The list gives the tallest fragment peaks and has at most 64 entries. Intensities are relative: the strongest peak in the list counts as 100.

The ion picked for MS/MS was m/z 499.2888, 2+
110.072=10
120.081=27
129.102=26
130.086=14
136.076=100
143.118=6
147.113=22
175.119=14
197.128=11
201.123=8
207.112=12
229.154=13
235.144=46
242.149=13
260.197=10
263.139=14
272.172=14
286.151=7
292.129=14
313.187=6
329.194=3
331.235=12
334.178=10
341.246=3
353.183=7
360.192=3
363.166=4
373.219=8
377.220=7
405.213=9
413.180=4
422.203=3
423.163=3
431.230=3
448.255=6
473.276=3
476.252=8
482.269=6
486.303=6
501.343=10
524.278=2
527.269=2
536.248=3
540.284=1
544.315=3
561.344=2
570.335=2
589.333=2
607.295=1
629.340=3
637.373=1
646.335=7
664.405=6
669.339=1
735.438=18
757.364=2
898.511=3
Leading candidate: VYAYGLALK
Est. probability: 0.99
Theoretical neutral mass: 996.5644 Da | Bond coverage: 7 of 8 | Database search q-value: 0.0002 | Taxon: Mus musculus
Annotated peaks: y1-H2O (129.102); y1-NH3 (130.086); immonium Y (136.076); y1 (147.113); a2 (235.144); internal GLA (242.149); y2 (260.197); b2 (263.139); internal AYG (292.129); y3 (331.235); b3 (334.178); internal AYGL (405.213); y5 (501.343); b5-H2O (536.248); y6 (664.405); y7 (735.438); y8 (898.511)

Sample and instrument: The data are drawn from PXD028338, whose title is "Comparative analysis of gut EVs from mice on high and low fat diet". Species sampled: Mus musculus. Recorded for this sample: material: small intestine-derived extracellular vesicles; treatment: high-fat diet; extract: ultracentrifugation and sucrose cushion EV pellet. Protease used: trypsin. Data acquired on Q Exactive HF.